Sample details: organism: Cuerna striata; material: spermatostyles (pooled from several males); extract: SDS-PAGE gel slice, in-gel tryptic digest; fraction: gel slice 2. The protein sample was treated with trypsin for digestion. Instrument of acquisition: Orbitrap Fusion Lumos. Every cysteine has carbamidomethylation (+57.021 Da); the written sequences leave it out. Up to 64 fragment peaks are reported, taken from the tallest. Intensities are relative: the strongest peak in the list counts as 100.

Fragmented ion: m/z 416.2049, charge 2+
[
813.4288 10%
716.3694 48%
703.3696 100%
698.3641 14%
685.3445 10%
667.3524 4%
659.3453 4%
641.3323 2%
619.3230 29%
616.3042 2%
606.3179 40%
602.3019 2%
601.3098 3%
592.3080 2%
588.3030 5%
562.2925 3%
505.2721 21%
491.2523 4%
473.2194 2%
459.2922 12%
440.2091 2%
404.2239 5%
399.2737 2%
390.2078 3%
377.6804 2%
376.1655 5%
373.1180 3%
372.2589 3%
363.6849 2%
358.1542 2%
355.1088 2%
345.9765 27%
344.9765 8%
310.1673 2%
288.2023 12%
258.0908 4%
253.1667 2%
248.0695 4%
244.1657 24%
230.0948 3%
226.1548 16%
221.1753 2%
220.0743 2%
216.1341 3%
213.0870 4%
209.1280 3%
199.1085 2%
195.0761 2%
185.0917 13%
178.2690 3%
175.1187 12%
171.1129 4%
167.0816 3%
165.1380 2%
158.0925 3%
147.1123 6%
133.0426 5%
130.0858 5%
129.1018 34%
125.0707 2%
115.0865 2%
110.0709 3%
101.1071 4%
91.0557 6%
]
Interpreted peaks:
147.1123 → y1
244.1657 → y2
372.2589 → y3
459.2922 → y4
619.3230 → y5
310.1673 → y5++
716.3694 → y6
213.0870 → b2
373.1180 → b3
129.1018 → y1-H2O
130.0858 → y1-NH3
226.1548 → y2-H2O
601.3098 → y5-H2O
602.3019 → y5-NH3
698.3641 → y6-H2O
195.0761 → b2-H2O
355.1088 → b3-H2O
185.0917 → a2
358.1542 → int CSK-H2O
376.1655 → int CSK
473.2194 → int PCSK
101.1071 → imm K
133.0426 → imm C(cam)
Assignment: DPCSKPK
Match confidence: secure, 99%
Also possible: -
Monoisotopic mass: 830.3956 Da
Precursor error: -0.5 ppm
Bond coverage: 6 of 6
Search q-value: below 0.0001
Observed mass: 830.395 Da